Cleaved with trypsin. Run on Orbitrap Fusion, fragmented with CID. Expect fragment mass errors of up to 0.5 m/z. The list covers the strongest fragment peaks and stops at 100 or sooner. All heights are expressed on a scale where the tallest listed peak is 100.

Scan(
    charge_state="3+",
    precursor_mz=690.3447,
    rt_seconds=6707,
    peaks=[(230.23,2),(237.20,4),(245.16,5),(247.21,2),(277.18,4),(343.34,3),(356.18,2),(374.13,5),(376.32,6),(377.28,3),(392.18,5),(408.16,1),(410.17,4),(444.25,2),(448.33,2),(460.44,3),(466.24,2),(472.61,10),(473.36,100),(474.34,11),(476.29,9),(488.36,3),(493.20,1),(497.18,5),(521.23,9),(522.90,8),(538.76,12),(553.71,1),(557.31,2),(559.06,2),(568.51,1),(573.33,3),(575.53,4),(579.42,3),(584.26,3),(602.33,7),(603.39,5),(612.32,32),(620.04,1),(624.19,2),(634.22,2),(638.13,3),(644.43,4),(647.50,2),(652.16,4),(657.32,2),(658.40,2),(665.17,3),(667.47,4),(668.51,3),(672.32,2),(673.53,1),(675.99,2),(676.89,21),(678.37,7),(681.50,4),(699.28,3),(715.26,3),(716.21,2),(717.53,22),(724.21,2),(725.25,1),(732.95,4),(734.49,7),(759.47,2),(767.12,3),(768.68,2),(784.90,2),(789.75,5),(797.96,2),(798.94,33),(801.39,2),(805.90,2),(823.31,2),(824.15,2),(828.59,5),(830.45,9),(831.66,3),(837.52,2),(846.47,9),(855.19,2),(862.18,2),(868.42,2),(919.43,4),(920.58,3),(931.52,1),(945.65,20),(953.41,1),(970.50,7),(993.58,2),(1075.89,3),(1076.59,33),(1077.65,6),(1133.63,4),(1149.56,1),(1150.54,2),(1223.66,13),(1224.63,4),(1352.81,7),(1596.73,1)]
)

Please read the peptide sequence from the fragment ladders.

The 3+ precursor at m/z 690.3447 corresponds to a neutral mass of 2068.012 Da.

Starting from water plus a proton (19.018), the y series reads from the C-terminus:
y1 376.32: +357.30 = K(+229.16)
y2 473.36: +97.04 = P
y3 602.33: +128.97 = E
y4 717.53: +115.20 = D
y5 846.47: +128.94 = E
y6 993.58: +147.11 = F
Gap from the last y ion to MH+: 1075.44 = residues left unassigned

In the b series, reading runs from the N-terminus and begins at a proton (1.007):
b1 343.34: +342.33 = L/I with the terminal +229.16
b3 573.33: +229.99 = a gap (could be D + D, or E + T, or M + V, in either order)
b4 644.43: +71.10 = A
b5 759.47: +115.04 = D
b6 830.45: +70.98 = A
b7 945.65: +115.20 = D
b8 1076.59: +130.94 = M
b9 1223.66: +147.07 = F
b10 1352.81: +129.15 = E
b12 1596.73: +243.92 = a gap (could be D + E, or F + P, or L/I + M, or M(+15.99) + P, in either order)
Remaining mass between the last b ion and MH+ - H2O: 454.28 = a gap (could be K(+229.16) + P, in either order)

That gives [+229.1629]-L<229.99>ADADMFEDEPK[+229.1629]; these steps do not settle the rest. I and L are not distinguished.

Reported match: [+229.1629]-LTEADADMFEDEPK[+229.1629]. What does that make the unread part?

Gap 229.99 -> TE (230.090)
Peptide mass: 2068.008 Da (calculated).

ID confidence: very strong, 99%
Assignments:
237.20	y2^2
343.34	b1
376.32	y1
473.36	y2
474.34	y2 M+1
538.76	b8^2
573.33	b3
602.33	y3
612.32	b9^2
644.43	b4
676.89	b10^2
717.53	y4
734.49	b11^2
759.47	b5
798.94	b12^2
830.45	b6
846.47	y5
945.65	b7
993.58	y6
1076.59	b8
1077.65	b8 M+1
1223.66	b9
1224.63	b9 M+1
1352.81	b10
1596.73	b12